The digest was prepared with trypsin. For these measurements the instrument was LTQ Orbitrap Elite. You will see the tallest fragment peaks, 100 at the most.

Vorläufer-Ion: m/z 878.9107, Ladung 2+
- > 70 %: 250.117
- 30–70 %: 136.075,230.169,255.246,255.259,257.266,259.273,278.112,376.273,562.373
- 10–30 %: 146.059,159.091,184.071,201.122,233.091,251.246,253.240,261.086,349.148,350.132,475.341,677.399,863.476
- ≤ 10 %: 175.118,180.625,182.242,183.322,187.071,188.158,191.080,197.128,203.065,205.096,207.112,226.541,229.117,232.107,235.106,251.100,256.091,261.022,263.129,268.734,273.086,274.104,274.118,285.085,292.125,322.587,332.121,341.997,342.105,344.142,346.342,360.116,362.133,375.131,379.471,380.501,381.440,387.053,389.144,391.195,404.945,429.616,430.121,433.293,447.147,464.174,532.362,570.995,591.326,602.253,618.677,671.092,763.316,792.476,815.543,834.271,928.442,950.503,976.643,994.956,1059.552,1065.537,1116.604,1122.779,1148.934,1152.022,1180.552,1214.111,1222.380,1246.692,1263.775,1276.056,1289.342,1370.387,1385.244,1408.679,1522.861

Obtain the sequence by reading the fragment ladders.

Precursor record: m/z 878.9107 | charge 2+ | neutral mass 1755.807 Da.

y series, read from the C-terminus, starting from water plus a proton (19.018):
y1 376.273: +357.255 = K(+229.16)
y2 475.341: +99.068 = V
y3 562.373: +87.032 = S
y4 677.399: +115.026 = D
y5 863.476: +186.077 = W
y6 950.503: +87.027 = S
y7 1065.537: +115.034 = D
y8 1180.552: +115.015 = D
y10 1408.679: +228.127 = a gap that may be D + L/I, or E + V (this step gives no order)
MH+ exceeds the last y ion by 348.14, corresponding to an unresolved gap

b-ion series, N-terminus onward, starting at 1.007 (a proton):
b2 278.112: +277.105 = a gap that may be N + Y (this step gives no order)
b3 349.148: +71.036 = A
b4 464.174: +115.026 = D

From b 464.174, y 1180.552 and the neutral mass: 113.10 = L/I

Together the steps give <gap 277.105>ADLDDSWDSVK[TMT6plex], with each open stretch written as its mass. I and L are not distinguished.

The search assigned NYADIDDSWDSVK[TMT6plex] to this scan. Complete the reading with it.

NY accounts for the 277.105 gap (calc. 277.106).
Calculated mass 1755.815 Da; observed 1755.807 Da.

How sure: 99%
Marked peaks:
* 136.075 = imm(Y)
* 159.091 = imm(W)
* 187.071 = int. AD
* 201.122 = int. DI-CO
* 203.065 = int. DS
* 207.112 = int. YA-CO
* 229.117 = int. DI
* 230.169 = cleaved tag
* 235.106 = int. YA
* 250.117 = a2+
* 261.086 = b2-NH3+
* 274.118 = int. SW
* 278.112 = b2+
* 332.121 = b3-NH3+
* 344.142 = int. DID
* 349.148 = b3+
* 350.132 = int. YAD
* 376.273 = y1+
* 389.144 = int. DSW
* 447.147 = b4-NH3+
* 464.174 = b4+
* 475.341 = y2+
* 562.373 = y3+
* 677.399 = y4+
* 863.476 = y5+
* 950.503 = y6+
* 1065.537 = y7+
* 1180.552 = y8+
* 1408.679 = y10+